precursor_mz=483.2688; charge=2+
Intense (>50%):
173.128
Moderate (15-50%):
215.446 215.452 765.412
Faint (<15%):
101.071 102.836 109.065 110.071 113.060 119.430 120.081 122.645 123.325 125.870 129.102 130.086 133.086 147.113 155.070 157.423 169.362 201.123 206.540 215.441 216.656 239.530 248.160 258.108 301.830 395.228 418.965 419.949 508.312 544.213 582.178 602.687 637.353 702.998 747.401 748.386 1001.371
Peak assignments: y1 = 147.113 | y2 = 248.160 | y3 = 395.228 | y4 = 508.312 | y5 = 637.353 | y6 = 765.412 | b2 = 201.123 | y1-H2O = 129.102 | y1-NH3 = 130.086 | y6-H2O = 747.401 | y6-NH3 = 748.386 | a2 = 173.128 | int QE = 258.108 | imm(Q) = 101.071 | imm(F) = 120.081
Peptide call: SIQEIFTK
Assignment confidence: 0.99
Chemical formula: C44H72N10O14
Error: +0.1 ppm
Explained intensity: 64%
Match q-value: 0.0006
Organism: Synechocystis sp.
Order not fixed by the main ion series: S1-I2

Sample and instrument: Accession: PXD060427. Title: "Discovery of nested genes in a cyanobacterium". The sample under study is from Synechocystis sp. PCC 6803. High-density culture, rhamnose induction 24 h, bead lysis, DDM solubilisation, anti-FLAG M2 co-IP, FLAG peptide elution; Lys-C/trypsin digestion, StageTip cleanup; EASY-nLC 1200 C18 36 min gradient, Q Exactive HF DDA top7 HCD. Sample details: strain: PCC 6803 wild type; material: cells; genotype: wild type carrying rhamnose-inducible FLAG-tagged protein plasmid; medium: CD medium, high-density cultivation; time: 24 h after rhamnose induction; extract: anti-FLAG co-immunoprecipitation eluate. The proteins had been digested by trypsin. Run on Q Exactive HF. Processing: isotope clusters collapsed and converted to charge 1; other peaks left as measured.